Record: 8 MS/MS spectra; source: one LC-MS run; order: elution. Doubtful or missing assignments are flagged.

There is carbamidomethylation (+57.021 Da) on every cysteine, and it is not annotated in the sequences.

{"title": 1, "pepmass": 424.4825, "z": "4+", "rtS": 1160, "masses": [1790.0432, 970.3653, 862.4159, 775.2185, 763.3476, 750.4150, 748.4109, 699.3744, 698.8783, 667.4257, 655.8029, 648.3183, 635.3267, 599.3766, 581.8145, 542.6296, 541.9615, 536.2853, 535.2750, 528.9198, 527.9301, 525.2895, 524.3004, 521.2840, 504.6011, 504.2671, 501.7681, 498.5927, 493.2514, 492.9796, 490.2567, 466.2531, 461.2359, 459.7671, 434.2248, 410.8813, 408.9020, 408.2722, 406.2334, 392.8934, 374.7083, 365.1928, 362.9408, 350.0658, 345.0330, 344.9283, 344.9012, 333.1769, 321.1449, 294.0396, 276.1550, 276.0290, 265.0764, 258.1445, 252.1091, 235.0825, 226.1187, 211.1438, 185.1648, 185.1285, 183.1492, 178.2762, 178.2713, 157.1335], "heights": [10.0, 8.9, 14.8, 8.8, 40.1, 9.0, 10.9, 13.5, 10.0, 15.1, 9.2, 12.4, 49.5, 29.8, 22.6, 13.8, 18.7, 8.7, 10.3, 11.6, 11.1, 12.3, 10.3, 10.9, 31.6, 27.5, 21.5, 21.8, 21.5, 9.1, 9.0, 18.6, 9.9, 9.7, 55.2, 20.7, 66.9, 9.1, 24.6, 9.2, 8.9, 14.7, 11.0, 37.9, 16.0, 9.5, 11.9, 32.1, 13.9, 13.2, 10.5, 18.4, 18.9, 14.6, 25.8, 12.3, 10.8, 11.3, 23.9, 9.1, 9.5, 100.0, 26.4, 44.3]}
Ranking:
* ALNHVKK[+42.0106]VDDVTGEK [0.50]
* ALNHVK[+42.0106]KVDDVTGEK [0.35]
Protein: DNA replication licensing factor MCM6 (MCM6, P53091)
Ion assignments under the best match: 157.1335 a2, 185.1285 b2, 258.1445 y2-H2O, 276.1550 y2, 333.1769 y3, 365.1928 internal LNH, 434.2248 y4, 466.2531 y12^3, 504.2671 y13^3, 504.6011 y13^3 isotope, 524.3004 b9^2, 541.9615 y14^3, 581.8145 b10^2, 648.3183 y6, 698.8783 y12^2, 699.3744 y12^2 isotope, 763.3476 y7, 862.4159 y8

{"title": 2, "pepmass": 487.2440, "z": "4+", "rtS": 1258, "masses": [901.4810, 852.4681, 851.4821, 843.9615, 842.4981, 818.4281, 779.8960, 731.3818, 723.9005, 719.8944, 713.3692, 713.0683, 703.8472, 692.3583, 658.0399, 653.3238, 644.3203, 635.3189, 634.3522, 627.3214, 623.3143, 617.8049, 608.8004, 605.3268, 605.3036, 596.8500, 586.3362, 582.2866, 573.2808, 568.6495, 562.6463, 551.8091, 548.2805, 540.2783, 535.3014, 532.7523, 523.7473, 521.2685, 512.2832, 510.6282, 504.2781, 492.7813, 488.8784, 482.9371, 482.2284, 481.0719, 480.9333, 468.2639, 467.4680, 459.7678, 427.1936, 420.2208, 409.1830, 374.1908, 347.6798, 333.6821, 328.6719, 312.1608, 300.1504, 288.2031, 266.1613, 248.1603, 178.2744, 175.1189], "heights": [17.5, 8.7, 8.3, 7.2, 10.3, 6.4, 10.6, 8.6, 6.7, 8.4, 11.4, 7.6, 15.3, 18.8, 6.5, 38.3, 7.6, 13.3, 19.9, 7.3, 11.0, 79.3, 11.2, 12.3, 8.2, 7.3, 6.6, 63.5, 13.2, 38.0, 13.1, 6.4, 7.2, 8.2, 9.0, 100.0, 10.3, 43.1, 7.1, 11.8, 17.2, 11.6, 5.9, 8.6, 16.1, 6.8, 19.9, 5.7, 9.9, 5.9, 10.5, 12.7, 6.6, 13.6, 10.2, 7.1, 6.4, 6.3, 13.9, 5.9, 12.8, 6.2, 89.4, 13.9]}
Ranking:
* GS[-18.0106]SGVGLTAAVTTDRETGER [0.15]
* GSS[-18.0106]GVGLTAAVTTDRETGER [0.15]
Ion assignments under the best match: 175.1189 y1, 374.1908 y6^2, 409.1830 b6-H2O, 427.1936 b6, 482.2284 y8^2, 512.2832 a7, 523.7473 y9-H2O^2, 532.7523 y9^2, 540.2783 b7, 573.2808 y10-H2O^2, 582.2866 y10^2, 608.8004 y11-H2O^2, 617.8049 y11^2, 623.3143 b8-H2O, 644.3203 y12-H2O^2, 653.3238 y12^2, 703.8472 y13^2, 779.8960 y15-H2O^2

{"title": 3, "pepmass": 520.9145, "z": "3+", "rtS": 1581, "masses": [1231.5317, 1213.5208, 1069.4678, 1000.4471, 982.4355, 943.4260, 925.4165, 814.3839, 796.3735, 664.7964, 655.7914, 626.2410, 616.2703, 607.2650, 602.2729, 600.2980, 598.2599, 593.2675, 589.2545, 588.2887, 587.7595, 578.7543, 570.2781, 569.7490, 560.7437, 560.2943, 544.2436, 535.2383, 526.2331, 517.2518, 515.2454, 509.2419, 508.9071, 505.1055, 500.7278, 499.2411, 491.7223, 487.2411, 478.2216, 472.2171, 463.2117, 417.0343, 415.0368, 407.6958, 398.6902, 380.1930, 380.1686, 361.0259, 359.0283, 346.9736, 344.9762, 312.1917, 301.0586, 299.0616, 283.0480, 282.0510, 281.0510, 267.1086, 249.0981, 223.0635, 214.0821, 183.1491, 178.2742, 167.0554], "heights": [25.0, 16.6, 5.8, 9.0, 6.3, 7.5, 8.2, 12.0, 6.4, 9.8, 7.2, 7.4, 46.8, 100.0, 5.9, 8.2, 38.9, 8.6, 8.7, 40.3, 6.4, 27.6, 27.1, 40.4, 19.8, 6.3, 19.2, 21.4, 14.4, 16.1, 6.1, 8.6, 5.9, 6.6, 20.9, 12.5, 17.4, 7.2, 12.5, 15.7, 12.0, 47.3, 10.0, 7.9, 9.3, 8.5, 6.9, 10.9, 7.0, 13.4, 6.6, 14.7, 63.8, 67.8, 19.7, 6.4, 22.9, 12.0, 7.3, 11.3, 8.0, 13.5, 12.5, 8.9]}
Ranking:
* EHLHAPEEGSSGPLT [0.99]
Protein: DNA replication licensing factor MCM3 (MCM3, P24279)
Ion assignments: 249.0981 b2-H2O, 267.1086 b2, 312.1917 y3-H2O, 380.1930 b3, 398.6902 b7-H2O^2, 407.6958 b7^2, 463.2117 b8-H2O^2, 472.2171 b8^2, 491.7223 b9-H2O^2, 499.2411 b4-H2O, 500.7278 b9^2, 517.2518 b4, 535.2383 b10-H2O^2, 544.2436 b10^2, 560.2943 a5, 570.2781 b5-H2O, 578.7543 b11-H2O^2, 587.7595 b11^2, 588.2887 b5, 600.2980 y7-H2O, 607.2650 b12-H2O^2, 616.2703 b12^2, 655.7914 b13-H2O^2, 664.7964 b13^2, 796.3735 b7-H2O, 814.3839 b7, 925.4165 b8-H2O, 943.4260 b8, 982.4355 b9-H2O, 1000.4471 b9, 1069.4678 b10-H2O, 1213.5208 b12-H2O, 1231.5317 b12

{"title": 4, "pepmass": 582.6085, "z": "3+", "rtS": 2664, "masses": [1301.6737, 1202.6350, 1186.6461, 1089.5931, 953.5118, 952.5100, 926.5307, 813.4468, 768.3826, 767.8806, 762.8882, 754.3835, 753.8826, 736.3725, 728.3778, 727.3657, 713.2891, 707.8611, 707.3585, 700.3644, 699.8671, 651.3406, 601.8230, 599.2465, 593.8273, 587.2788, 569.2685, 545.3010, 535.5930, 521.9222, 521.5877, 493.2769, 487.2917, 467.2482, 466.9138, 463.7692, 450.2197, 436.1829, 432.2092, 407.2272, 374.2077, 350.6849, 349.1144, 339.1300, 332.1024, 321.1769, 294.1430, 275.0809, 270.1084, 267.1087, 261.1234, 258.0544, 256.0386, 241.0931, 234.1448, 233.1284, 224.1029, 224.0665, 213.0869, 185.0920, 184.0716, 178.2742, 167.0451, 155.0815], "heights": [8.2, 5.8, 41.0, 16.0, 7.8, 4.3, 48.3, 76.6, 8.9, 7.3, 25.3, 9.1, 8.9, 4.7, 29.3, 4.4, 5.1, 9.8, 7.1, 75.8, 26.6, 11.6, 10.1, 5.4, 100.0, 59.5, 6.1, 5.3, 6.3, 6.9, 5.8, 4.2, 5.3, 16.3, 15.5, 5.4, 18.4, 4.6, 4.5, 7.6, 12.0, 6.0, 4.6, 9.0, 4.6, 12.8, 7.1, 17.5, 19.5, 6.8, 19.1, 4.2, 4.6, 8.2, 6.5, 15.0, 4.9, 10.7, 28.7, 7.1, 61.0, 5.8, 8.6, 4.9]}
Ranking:
* NCGP[+15.9949]DPYIIIHESSK [0.75]
Ion assignments: 185.0920 internal DP-CO, 213.0869 internal DP, 233.1284 internal PY-CO, 234.1448 y2, 258.0544 b2-NH3, 261.1234 internal PY, 267.1087 internal HE, 275.0809 b2, 294.1430 y5^2, 321.1769 y3, 332.1024 b3, 350.6849 y6^2, 374.2077 internal PYI, 407.2272 y7^2, 432.2092 y4-H2O, 450.2197 y4, 463.7692 y8^2, 487.2917 internal PYII, 493.2769 internal IIHE, 545.3010 y9^2, 569.2685 y5-H2O, 587.2788 y5, 593.8273 y10^2, 651.3406 y11^2, 700.3644 y6, 707.8611 y12^2, 727.3657 y13-H2O^2, 736.3725 y13^2, 813.4468 y7, 926.5307 y8, 1089.5931 y9, 1186.6461 y10, 1301.6737 y11

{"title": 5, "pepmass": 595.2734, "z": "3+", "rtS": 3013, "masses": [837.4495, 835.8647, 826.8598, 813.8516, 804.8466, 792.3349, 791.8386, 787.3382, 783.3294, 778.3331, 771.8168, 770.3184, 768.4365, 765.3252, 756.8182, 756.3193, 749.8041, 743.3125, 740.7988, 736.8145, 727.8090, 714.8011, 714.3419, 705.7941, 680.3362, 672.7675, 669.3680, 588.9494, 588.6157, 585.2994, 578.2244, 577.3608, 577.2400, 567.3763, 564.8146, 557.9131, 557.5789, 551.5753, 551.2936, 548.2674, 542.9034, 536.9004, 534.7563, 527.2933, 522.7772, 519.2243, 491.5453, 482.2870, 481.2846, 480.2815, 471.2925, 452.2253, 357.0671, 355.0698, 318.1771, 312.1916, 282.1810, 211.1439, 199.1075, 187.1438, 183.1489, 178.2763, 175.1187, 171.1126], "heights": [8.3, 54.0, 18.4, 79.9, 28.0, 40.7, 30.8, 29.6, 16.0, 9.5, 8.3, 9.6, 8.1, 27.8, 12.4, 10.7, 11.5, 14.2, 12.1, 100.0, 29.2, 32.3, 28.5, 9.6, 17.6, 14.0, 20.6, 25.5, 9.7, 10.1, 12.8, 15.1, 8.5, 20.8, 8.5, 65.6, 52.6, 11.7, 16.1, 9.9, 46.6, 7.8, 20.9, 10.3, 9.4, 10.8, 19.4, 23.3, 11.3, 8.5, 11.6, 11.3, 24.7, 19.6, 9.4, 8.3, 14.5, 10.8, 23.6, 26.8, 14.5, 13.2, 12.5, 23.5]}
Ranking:
* IPTPAIYPTEDTEGNK with a calcium ion in place of two protons (+37.947 Da) (unlocalised) [0.40]
Ion assignments: 183.1489 a2, 211.1439 b2, 282.1810 internal PAI, 312.1916 b3, 318.1771 y3, 480.2815 b5, 491.5453 y13^3, 548.2674 y5, 557.5789 y15^3, 557.9131 y15^3 isotope, 727.8090 y13-H2O^2, 736.8145 y13^2, 778.3331 y14-H2O^2, 787.3382 y14^2, 826.8598 y15-H2O^2, 835.8647 y15^2

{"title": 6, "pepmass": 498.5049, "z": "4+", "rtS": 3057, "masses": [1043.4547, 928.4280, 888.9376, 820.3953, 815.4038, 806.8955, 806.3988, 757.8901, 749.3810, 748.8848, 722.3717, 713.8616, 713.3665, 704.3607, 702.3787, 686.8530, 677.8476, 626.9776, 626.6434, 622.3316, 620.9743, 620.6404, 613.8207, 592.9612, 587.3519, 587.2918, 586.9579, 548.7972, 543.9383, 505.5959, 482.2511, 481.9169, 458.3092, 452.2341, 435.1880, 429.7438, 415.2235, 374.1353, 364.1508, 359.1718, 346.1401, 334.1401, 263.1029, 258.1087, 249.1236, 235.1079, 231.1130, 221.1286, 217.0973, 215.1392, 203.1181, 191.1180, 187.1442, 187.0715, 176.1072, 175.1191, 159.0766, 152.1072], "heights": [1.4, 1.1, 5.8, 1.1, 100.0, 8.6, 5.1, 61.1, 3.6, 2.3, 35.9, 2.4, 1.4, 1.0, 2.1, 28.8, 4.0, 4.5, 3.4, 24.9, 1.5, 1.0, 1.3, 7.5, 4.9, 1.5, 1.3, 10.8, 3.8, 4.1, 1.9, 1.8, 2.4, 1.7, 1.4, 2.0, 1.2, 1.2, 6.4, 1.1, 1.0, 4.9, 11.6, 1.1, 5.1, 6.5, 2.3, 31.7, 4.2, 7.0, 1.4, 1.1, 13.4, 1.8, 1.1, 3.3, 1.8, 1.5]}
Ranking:
* ITFDAAEFTHRDELK[+42.0106]R [0.90]
Protein: Mitochondrial morphogenesis protein SLD7 (SLD7, Q08457)
Ion assignments: 159.0766 internal DA-CO, 175.1191 y1, 187.0715 internal DA, 187.1442 a2, 215.1392 b2, 221.1286 internal TF-CO, 231.1130 internal TF-H2O, 235.1079 internal FD-CO, 249.1236 internal TF, 258.1087 internal DAA, 263.1029 internal FD, 334.1401 internal FDA, 346.1401 internal TFD-H2O, 364.1508 internal TFD, 415.2235 y9^3, 429.7438 y6^2, 435.1880 internal TFDA, 458.3092 y3, 481.9169 y11^3, 482.2511 y11^3 isotope, 505.5959 y12^3, 543.9383 y13^3, 548.7972 y8^2, 587.3519 y4, 592.9612 y14^3, 613.8207 y9-NH3^2, 622.3316 y9^2, 626.6434 y15^3, 626.9776 y15^3 isotope, 677.8476 y10-H2O^2, 686.8530 y10^2, 702.3787 y5, 713.3665 y11-H2O^2, 713.8616 y11-NH3^2, 722.3717 y11^2, 748.8848 y12-H2O^2, 749.3810 y12-NH3^2, 757.8901 y12^2, 806.3988 y13-H2O^2, 806.8955 y13-NH3^2, 815.4038 y13^2, 888.9376 y14^2

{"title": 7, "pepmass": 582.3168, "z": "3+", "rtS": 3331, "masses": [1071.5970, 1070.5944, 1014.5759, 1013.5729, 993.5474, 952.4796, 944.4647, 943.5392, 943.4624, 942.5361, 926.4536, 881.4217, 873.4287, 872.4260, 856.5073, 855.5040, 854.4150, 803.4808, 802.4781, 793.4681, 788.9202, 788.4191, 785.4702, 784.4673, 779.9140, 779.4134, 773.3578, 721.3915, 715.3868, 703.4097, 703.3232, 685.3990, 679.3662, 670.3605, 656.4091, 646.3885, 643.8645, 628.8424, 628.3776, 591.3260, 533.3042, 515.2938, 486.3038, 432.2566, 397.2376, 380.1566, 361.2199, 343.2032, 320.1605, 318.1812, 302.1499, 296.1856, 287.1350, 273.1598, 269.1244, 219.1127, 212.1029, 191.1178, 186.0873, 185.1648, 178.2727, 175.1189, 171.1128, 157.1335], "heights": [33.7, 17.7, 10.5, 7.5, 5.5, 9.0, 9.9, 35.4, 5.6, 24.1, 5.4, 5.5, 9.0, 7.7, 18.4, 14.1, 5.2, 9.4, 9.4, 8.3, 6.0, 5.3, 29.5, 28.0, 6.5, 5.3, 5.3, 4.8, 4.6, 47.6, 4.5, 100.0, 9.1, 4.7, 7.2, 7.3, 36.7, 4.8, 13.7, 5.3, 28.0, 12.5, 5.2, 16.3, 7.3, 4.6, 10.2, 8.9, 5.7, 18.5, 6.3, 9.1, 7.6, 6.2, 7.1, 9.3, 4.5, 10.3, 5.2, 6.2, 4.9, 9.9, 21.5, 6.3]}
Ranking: no peptide assigned

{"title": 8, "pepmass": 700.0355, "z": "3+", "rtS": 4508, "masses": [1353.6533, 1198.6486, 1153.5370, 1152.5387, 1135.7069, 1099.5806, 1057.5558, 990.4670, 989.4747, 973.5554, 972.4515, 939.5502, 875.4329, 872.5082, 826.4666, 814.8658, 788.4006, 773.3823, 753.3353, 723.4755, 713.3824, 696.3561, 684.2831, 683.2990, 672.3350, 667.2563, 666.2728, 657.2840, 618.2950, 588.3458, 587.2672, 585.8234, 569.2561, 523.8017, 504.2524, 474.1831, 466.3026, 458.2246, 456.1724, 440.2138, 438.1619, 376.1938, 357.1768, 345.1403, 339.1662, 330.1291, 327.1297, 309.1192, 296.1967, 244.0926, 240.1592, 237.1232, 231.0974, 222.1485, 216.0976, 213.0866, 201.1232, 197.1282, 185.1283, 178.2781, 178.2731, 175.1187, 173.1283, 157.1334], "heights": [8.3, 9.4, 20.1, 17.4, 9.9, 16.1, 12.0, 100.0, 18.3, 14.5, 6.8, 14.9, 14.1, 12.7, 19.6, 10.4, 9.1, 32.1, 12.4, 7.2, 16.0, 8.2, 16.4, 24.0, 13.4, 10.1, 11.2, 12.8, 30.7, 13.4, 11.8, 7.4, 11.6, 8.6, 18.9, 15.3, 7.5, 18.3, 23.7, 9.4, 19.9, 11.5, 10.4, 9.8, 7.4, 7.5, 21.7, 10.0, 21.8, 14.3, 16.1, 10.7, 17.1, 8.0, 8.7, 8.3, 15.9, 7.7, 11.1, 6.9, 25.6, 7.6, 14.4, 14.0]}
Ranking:
* VTIVGIYSIYNSK[+42.0106]NGAGSGR [0.40]
Ion assignments: 173.1283 a2, 175.1187 y1, 201.1232 b2, 296.1967 b3-H2O, 376.1938 y4, 504.2524 y6, 618.2950 y7, 788.4006 y8, 875.4329 y9, 972.4515 y10-NH3, 989.4747 y10, 1152.5387 y11, 1153.5370 y11 isotope

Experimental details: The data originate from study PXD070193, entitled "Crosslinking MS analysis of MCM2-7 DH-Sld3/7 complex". Sample: Saccharomyces cerevisiae. The proteins were cleaved with trypsin. Spectra were acquired on Orbitrap Fusion Lumos.